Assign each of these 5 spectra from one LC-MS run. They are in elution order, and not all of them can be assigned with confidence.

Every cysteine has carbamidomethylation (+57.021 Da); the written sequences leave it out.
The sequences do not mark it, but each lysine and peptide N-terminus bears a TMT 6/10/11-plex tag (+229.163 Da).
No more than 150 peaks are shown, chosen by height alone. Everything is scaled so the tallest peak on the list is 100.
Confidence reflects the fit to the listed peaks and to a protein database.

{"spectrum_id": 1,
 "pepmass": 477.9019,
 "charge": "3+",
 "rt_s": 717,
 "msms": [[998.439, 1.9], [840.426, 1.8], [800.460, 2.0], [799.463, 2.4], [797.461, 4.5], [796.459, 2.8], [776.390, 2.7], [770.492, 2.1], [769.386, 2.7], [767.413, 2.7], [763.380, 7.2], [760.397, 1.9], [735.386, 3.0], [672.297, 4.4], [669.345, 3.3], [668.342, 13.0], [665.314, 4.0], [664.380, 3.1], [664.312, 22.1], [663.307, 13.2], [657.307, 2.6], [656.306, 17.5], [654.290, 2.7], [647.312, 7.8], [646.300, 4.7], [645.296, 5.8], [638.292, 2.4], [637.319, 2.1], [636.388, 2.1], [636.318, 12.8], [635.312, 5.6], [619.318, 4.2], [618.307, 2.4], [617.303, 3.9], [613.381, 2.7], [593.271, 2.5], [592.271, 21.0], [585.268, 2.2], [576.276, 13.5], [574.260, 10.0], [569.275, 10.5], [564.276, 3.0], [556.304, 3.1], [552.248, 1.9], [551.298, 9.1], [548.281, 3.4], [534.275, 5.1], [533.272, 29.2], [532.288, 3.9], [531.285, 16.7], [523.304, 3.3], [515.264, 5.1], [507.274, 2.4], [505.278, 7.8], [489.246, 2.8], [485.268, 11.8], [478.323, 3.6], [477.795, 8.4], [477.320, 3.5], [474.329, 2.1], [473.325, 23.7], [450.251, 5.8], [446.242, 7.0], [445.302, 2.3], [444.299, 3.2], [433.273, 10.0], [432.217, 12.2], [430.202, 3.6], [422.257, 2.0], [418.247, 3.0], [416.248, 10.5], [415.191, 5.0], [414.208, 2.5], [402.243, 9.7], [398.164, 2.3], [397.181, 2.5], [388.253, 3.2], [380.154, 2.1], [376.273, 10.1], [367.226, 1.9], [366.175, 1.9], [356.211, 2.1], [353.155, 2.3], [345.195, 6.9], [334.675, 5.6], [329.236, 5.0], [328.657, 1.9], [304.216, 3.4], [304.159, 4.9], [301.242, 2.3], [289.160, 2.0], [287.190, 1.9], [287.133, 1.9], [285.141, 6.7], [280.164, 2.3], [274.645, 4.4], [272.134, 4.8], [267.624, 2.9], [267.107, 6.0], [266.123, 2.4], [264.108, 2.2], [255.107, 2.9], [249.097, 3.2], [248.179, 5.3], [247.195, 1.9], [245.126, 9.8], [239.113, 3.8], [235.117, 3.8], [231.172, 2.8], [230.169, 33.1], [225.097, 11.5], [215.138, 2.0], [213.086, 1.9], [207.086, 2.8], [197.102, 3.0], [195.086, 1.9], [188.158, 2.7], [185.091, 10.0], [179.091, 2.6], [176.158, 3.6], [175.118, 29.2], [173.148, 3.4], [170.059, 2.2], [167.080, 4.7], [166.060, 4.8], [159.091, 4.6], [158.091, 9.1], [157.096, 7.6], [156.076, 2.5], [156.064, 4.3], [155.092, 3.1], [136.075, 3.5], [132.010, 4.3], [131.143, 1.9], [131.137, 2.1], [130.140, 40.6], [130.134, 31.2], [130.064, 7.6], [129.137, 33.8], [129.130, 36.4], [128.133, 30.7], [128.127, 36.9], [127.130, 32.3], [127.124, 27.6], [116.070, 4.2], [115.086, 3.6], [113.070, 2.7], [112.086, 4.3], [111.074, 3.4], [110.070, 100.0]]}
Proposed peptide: W[Oxidation]CALSHQER
Confidence: possible
Fragment annotation: 110.070 (Imm-H) | 130.140 (tag reporter) | 128.127 (tag reporter) | 129.130 (tag reporter) | 129.137 (tag reporter) | 230.169 (whole tag) | 127.130 (tag reporter) | 130.134 (tag reporter) | 128.133 (tag reporter) | 175.118 (y1+) | 127.124 (tag reporter) | 592.271 (b2+) | 656.306 (y5+) | 663.307 (b3+) | 432.217 (y3+) | 569.275 (y4+) | 574.260 (b2-H2O+) | 158.091 (y1-NH3+) | 285.141 (y4++) | 645.296 (b3-H2O+) | 635.312 (a3+) | 415.191 (y3-NH3+) | 304.159 (y2+) | 646.300 (b3-H2O+ isotope) | 159.091 (Imm-W) | 112.086 (Imm-R-NH3) | 111.074 (Imm-H isotope) | 564.276 (a2+) | 231.172 (whole tag isotope) | 776.390 (b4+) | 769.386 (y6+) | 657.307 (y5+ isotope) | 593.271 (b2+ isotope) | 414.208 (y3-H2O+) | 638.292 (y5-H2O+) | 353.155 (internal SHQ) | 131.137 (tag reporter) | 328.657 (y5++) | 552.248 (y4-NH3+) | 131.143 (tag reporter) | 287.133 (y2-NH3+) | 840.426 (y7+)

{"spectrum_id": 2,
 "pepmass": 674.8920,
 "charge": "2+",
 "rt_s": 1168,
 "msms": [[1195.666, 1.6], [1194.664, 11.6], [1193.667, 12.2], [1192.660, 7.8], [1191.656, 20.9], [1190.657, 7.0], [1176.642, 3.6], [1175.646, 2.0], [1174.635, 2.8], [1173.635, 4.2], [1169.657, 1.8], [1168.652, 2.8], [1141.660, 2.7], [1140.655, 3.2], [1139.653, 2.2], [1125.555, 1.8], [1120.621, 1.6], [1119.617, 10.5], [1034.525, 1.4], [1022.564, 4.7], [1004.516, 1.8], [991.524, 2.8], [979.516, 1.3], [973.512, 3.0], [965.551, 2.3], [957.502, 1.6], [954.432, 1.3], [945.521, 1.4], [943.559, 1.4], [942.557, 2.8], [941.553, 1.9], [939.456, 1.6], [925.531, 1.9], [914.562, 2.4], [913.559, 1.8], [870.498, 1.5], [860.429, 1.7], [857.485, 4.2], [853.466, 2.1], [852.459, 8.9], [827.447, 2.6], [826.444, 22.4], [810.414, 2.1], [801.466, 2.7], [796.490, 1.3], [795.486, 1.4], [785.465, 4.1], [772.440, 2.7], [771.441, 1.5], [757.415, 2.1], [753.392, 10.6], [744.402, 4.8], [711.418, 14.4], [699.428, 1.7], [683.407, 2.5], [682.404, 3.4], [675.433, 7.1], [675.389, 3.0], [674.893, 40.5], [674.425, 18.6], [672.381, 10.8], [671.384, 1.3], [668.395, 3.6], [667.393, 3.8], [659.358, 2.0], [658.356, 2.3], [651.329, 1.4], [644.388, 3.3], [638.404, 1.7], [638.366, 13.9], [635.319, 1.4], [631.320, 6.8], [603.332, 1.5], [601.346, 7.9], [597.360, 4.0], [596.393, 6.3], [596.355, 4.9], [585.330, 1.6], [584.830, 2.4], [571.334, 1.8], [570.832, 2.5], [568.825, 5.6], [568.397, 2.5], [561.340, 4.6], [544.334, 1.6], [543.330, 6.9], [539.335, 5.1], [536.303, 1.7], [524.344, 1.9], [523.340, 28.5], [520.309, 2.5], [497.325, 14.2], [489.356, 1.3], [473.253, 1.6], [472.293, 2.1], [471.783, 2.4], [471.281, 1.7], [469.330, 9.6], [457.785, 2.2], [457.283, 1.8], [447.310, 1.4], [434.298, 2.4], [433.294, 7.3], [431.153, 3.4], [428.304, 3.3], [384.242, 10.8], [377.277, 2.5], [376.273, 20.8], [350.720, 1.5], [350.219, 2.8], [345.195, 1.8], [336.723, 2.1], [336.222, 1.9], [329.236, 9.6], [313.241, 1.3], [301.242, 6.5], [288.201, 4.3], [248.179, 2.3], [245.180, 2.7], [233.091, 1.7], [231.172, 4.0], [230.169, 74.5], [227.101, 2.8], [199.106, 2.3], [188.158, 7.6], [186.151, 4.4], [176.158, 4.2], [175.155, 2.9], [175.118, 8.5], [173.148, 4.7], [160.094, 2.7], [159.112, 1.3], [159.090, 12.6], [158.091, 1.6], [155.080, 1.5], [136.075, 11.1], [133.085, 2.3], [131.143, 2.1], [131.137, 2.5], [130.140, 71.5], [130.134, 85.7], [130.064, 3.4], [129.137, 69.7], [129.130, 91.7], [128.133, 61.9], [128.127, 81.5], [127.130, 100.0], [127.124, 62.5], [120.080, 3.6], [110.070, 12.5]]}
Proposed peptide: PGLVDDFK
Confidence: confident
Fragment annotation: 127.130 (tag reporter) | 129.130 (tag reporter) | 130.134 (tag reporter) | 128.127 (tag reporter) | 230.169 (whole tag) | 130.140 (tag reporter) | 129.137 (tag reporter) | 127.124 (tag reporter) | 128.133 (tag reporter) | 674.893 (parent++) | 523.340 (y2+) | 826.444 (b6+) | 376.273 (y1+) | 711.418 (b5+) | 497.325 (b3+) | 638.366 (y3+) | 384.242 (b2+) | 753.392 (y4+) | 469.330 (a3+) | 852.459 (y5+) | 596.393 (b4+) | 1022.564 (y7+) | 231.172 (whole tag isotope) | 120.080 (Imm-F) | 675.389 (parent++ isotope) | 973.512 (b7+) | 827.447 (b6+ isotope) | 377.277 (y1+ isotope) | 131.137 (tag reporter) | 568.397 (a4+) | 965.551 (y6+) | 131.143 (tag reporter) | 853.466 (y5+ isotope) | 524.344 (y2+ isotope) | 945.521 (a7+)

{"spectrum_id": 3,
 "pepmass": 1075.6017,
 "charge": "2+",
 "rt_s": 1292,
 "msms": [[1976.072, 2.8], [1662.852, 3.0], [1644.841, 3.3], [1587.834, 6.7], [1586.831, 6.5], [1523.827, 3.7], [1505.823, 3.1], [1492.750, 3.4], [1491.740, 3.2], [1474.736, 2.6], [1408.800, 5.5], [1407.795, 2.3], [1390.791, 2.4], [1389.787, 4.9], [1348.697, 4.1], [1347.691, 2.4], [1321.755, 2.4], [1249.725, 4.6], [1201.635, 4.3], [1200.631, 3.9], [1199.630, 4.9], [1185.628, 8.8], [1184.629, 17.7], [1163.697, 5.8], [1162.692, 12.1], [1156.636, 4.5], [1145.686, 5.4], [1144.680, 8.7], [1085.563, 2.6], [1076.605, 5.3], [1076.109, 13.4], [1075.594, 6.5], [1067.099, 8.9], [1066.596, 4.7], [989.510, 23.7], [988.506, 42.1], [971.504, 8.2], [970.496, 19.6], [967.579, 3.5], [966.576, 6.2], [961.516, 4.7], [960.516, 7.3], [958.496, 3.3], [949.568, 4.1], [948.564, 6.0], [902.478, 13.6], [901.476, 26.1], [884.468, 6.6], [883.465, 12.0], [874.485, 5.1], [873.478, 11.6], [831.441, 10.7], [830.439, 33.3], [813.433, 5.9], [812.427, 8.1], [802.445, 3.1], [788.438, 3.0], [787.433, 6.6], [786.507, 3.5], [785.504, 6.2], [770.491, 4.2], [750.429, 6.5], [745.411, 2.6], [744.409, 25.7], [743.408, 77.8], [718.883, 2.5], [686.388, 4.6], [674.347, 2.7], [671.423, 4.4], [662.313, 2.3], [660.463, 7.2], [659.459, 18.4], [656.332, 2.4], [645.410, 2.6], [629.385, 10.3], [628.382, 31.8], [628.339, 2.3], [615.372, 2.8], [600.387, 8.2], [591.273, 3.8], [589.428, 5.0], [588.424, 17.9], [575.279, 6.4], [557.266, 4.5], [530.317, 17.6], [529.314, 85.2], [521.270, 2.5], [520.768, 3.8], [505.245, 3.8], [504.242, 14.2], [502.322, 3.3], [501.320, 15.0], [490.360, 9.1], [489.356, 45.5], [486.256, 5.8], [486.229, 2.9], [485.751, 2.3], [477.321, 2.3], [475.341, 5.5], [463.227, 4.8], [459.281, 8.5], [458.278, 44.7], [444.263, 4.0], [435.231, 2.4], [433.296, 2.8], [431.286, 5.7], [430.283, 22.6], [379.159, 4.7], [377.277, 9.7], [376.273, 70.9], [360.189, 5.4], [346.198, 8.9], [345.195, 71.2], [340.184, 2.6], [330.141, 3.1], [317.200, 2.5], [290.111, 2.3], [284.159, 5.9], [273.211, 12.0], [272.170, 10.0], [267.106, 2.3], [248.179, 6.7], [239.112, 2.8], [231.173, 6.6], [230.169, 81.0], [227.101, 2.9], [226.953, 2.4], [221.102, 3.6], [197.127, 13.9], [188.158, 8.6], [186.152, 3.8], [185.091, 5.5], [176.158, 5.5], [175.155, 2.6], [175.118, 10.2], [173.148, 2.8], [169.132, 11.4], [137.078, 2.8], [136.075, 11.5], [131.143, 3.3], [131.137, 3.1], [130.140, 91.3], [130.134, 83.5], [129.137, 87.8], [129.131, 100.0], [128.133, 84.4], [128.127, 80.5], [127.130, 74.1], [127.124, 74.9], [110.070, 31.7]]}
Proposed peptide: none found

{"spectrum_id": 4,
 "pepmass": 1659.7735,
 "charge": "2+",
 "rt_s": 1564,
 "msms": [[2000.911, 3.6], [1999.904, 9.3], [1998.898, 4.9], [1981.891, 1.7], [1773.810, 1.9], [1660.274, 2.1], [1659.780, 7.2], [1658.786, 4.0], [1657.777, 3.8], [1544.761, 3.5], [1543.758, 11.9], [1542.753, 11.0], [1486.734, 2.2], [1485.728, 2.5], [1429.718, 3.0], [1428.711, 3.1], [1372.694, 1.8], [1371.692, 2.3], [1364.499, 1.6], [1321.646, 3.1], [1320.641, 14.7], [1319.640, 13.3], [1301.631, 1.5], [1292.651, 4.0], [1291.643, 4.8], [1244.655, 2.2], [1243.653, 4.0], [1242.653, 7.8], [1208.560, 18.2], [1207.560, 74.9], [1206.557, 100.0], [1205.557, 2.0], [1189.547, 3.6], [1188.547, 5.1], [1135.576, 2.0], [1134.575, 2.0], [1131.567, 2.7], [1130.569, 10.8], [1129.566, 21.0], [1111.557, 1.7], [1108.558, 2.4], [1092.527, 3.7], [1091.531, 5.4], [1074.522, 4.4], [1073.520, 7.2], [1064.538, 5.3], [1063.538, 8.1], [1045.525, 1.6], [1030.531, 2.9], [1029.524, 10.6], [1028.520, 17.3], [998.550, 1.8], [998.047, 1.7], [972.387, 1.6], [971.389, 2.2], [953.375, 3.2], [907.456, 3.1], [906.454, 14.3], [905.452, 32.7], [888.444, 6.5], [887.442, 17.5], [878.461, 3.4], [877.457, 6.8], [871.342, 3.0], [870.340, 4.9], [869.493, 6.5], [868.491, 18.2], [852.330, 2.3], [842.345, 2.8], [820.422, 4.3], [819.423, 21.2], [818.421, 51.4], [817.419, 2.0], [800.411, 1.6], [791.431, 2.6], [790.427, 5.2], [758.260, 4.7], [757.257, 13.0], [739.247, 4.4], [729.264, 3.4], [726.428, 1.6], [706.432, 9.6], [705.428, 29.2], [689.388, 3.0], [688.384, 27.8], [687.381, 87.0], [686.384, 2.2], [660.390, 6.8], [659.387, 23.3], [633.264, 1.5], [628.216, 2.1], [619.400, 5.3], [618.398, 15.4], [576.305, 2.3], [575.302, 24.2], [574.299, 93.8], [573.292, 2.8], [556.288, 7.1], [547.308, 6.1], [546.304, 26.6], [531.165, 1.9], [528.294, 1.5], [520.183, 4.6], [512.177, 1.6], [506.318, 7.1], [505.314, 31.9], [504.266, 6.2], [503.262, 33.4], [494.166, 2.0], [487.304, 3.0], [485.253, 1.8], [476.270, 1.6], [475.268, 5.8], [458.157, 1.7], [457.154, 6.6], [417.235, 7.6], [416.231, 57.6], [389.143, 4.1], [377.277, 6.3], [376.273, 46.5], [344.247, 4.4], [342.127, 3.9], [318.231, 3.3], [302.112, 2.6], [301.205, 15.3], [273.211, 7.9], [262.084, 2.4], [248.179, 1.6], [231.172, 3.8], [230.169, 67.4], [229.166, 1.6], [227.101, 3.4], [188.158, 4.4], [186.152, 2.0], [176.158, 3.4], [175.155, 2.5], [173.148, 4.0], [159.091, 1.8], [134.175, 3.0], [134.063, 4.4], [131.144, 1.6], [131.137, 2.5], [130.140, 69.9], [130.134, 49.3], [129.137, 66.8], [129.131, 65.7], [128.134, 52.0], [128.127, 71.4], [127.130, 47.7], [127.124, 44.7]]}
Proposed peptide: ADSAIMSWDIPEDDGGGEITCYSIEK isolated at M+1
Confidence: confident
Fragment annotation: 1206.557 (b9+) | 574.299 (b4+) | 687.381 (b5+) | 1207.560 (b9+ isotope) | 128.127 (tag reporter) | 130.140 (tag reporter) | 230.169 (whole tag) | 129.137 (tag reporter) | 129.131 (tag reporter) | 416.231 (b2+) | 128.134 (tag reporter) | 818.421 (b6+) | 130.134 (tag reporter) | 127.130 (tag reporter) | 376.273 (y1+) | 127.124 (tag reporter) | 503.262 (b3+) | 905.452 (b7+) | 505.314 (y2+) | 705.428 (y4+) | 688.384 (b5+ isotope) | 546.304 (a4+) | 575.302 (b4+ isotope) | 659.387 (a5+) | 819.423 (b6+ isotope) | 1129.566 (y7+) | 868.491 (y5+) | 1208.560 (b9+ 2nd isotope) | 887.442 (b7-H2O+) | 1028.520 (y6+) | 618.398 (y3+) | 301.205 (b1+) | 1320.641 (b10+ isotope) | 906.454 (b7+ isotope) | 1319.640 (b10+) | 1543.758 (y12+ isotope) | 1542.753 (y12+) | 1130.569 (y7+ isotope) | 1029.524 (y6+ isotope) | 706.432 (y4+ isotope) | 1999.904 (y16+ isotope) | 1063.538 (a8+) | 273.211 (a1+) | 1242.653 (y8+) | 417.235 (b2+ isotope) | 1073.520 (b8-H2O+) | 1659.780 (y13+ 2nd isotope) | 556.288 (b4-H2O+) | 506.318 (y2+ isotope) | 877.457 (a7+) | 660.390 (a5+ isotope) | 457.154 (internal PEDD) | 869.493 (y5+ isotope) | 888.444 (b7-H2O+ isotope) | 377.277 (y1+ isotope) | 504.266 (b3+ isotope) | 547.308 (a4+ isotope) | 475.268 (a3+) | 1091.531 (b8+) | 1064.538 (a8+ isotope) | 619.400 (y3+ isotope) | 790.427 (a6+) | 1188.547 (b9-H2O+) | 1998.898 (y16+) | 1291.643 (a10+) | 520.183 (internal MSWD) | 1074.522 (b8-H2O+ isotope) | 820.422 (b6+ 2nd isotope) | 389.143 (internal SWD) | 1243.653 (y8+ isotope) | 1658.786 (y13+ isotope) | 1292.651 (a10+ isotope) | 342.127 (internal PED) | 1657.777 (y13+) | 231.172 (whole tag isotope) | 1092.527 (b8+ isotope) | 2000.911 (y16+ 2nd isotope) | 1189.547 (b9-H2O+ isotope) | 1544.761 (y12+ 2nd isotope) | 227.101 (internal PE) | 878.461 (a7+ isotope) | 907.456 (b7+ 2nd isotope) | 1428.711 (y10+) | 1321.646 (b10+ 2nd isotope) | 1429.718 (y10+ isotope) | 689.388 (b5+ 2nd isotope) | 487.304 (y2-H2O+) | 1030.531 (y6+ 2nd isotope) | 1131.567 (y7+ 2nd isotope) | 302.112 (internal WD) | 791.431 (a6+ isotope) | 131.137 (tag reporter) | 1485.728 (y11+) | 262.084 (internal TC) | 576.305 (b4+ 2nd isotope) | 1371.692 (y9+) | 1244.655 (y8+ 2nd isotope) | 1486.734 (y11+ isotope) | 485.253 (b3-H2O+) | 159.091 (Imm-W) | 1372.694 (y9+ isotope) | 458.157 (internal PEDD isotope) | 1111.557 (y7-H2O+) | 131.144 (tag reporter) | 800.411 (b6-H2O+) | 476.270 (a3+ isotope) | 512.177 (internal TCYS) | 1301.631 (b10-H2O+)

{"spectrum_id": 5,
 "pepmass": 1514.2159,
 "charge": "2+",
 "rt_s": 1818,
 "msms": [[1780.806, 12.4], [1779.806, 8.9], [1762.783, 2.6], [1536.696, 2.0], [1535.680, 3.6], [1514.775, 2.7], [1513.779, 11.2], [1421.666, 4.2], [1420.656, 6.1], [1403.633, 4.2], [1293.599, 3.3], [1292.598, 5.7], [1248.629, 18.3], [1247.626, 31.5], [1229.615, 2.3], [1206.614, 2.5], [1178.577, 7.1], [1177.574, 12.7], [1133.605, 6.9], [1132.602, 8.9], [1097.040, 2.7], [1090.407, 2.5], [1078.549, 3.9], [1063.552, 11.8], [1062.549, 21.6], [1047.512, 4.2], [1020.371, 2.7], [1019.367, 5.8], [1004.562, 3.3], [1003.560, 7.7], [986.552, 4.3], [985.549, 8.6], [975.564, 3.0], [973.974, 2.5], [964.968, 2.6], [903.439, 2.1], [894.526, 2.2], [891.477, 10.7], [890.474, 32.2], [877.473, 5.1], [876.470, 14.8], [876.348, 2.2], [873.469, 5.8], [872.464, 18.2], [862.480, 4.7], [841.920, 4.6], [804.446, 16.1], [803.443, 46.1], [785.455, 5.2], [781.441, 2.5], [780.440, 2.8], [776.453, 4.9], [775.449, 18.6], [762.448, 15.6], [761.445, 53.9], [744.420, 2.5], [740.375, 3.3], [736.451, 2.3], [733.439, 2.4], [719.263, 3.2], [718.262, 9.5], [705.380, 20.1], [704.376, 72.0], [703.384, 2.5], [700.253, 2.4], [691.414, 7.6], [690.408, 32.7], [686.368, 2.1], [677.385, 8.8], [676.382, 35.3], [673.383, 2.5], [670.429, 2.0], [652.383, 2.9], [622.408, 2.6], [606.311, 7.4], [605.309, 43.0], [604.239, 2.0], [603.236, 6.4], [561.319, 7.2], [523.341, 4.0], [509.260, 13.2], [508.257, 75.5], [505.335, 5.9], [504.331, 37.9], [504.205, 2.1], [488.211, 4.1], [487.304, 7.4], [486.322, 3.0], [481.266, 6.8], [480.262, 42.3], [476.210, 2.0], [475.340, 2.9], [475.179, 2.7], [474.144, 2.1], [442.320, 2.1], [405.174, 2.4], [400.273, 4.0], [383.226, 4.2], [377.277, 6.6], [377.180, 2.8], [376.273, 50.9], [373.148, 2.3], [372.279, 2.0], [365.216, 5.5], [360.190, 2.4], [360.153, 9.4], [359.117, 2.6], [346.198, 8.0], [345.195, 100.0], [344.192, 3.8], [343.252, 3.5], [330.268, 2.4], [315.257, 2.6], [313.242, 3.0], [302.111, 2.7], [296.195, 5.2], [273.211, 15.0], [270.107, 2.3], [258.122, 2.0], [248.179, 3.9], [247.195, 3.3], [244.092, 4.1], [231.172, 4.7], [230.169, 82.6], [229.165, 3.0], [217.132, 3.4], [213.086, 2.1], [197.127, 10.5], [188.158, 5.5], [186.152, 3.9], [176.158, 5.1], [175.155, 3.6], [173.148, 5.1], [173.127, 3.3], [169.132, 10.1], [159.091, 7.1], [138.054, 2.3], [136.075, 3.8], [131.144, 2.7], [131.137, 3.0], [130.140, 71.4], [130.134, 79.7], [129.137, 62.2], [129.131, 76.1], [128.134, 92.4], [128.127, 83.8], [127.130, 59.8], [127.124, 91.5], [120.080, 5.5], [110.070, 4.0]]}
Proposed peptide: DYPVVSIEDPFDQDDWDAWQK isolated at M+1
Confidence: confident
Fragment annotation: 345.195 (b1+) | 128.134 (tag reporter) | 127.124 (tag reporter) | 128.127 (tag reporter) | 230.169 (whole tag) | 130.134 (tag reporter) | 129.131 (tag reporter) | 508.257 (b2+) | 704.376 (b4+) | 130.140 (tag reporter) | 129.137 (tag reporter) | 127.130 (tag reporter) | 761.445 (y4+) | 376.273 (y1+) | 803.443 (b5+) | 605.309 (b3+) | 480.262 (a2+) | 504.331 (y2+) | 676.382 (a4+) | 690.408 (y3+) | 890.474 (b6+) | 1247.626 (b9+) | 1062.549 (y6+) | 705.380 (b4+ isotope) | 775.449 (a5+) | 1248.629 (b9+ isotope) | 872.464 (b6-H2O+) | 804.446 (b5+ isotope) | 762.448 (y4+ isotope) | 876.470 (y5+) | 509.260 (b2+ isotope) | 1177.574 (y7+) | 1780.806 (y12+ isotope) | 1063.552 (y6+ isotope) | 891.477 (b6+ isotope) | 197.127 (internal PV) | 169.132 (internal PV-CO) | 718.262 (internal PFDQDD) | 360.153 (internal DPF) | 1132.602 (b8+) | 1779.806 (y12+) | 677.385 (a4+ isotope) | 985.549 (b7-H2O+) | 346.198 (b1+ isotope) | 1003.560 (b7+) | 691.414 (y3+ isotope) | 606.311 (b3+ isotope) | 487.304 (y2-NH3+) | 159.091 (Imm-W) | 1178.577 (y7+ isotope) | 1133.605 (b8+ isotope) | 481.266 (a2+ isotope) | 377.277 (y1+ isotope) | 603.236 (internal PFDQD) | 1420.656 (y9+) | 505.335 (y2+ isotope) | 873.469 (b6-H2O+ isotope) | 1292.598 (y8+) | 120.080 (Imm-F) | 296.195 (internal PVV) | 877.473 (y5+ isotope) | 776.453 (a5+ isotope) | 231.172 (whole tag isotope) | 862.480 (a6+) | 986.552 (b7-H2O+ isotope) | 1421.666 (y9+ isotope) | 383.226 (internal PVVS) | 1403.633 (y9-NH3+) | 488.211 (internal PFDQ) | 244.092 (internal DQ) | 136.075 (Imm-Y) | 1535.680 (y10+) | 1004.562 (b7+ isotope) | 1293.599 (y8+ isotope) | 719.263 (internal PFDQDD isotope) | 131.137 (tag reporter) | 486.322 (y2-H2O+) | 975.564 (a7+) | 475.179 (internal DPFD) | 302.111 (internal DW) | 131.144 (tag reporter) | 1762.783 (y12-NH3+) | 359.117 (internal DQD) | 673.383 (y3-NH3+) | 744.420 (y4-NH3+) | 360.190 (internal YPV) | 373.148 (internal WDA) | 1229.615 (b9-H2O+) | 474.144 (internal DQDD) | 686.368 (b4-H2O+) | 213.086 (internal DP) | 1536.696 (y10+ isotope) | 604.239 (internal PFDQD isotope) | 258.122 (internal AW)

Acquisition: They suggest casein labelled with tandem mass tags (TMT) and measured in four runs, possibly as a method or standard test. Enzymatic digestion was performed using trypsin. Fragmentation used: HCD.